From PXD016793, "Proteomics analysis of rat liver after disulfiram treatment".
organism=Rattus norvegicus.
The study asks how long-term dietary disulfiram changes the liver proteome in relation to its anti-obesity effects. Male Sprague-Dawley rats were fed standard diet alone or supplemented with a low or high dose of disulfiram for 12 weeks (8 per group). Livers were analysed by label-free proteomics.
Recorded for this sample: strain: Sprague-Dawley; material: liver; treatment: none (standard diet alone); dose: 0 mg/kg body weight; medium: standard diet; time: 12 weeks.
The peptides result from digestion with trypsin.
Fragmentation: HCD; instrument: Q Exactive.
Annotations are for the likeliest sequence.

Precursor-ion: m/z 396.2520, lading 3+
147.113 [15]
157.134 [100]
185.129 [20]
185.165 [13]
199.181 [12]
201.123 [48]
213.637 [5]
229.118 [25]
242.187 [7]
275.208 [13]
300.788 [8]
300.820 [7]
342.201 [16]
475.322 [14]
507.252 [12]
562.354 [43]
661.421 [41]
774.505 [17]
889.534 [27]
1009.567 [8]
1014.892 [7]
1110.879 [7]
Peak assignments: y1 +K at 147.113; y2 +K at 275.208; y4 +SL at 475.322; y5 +S at 562.354; y6 +V at 661.421; y7 +I at 774.505; y8 +D at 889.534; b2 +AL at 185.129; a2 at 157.134; SL internal at 201.123; LD internal at 229.118; LK internal at 242.187; LLD internal at 342.201
Likeliest peptide: ALLDIVSSLKK
Estimated probability: 0.99
Chemical formula: C54H99N13O16; Calculated mass: 1185.7333 Da; Share of listed intensity explained: 83%; Bond coverage: 8 of 10; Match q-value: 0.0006; Protein match: Acyl-CoA 6-desaturase (Fads2, Q9Z122); Position in protein: 422-432; Taxon: Rattus norvegicus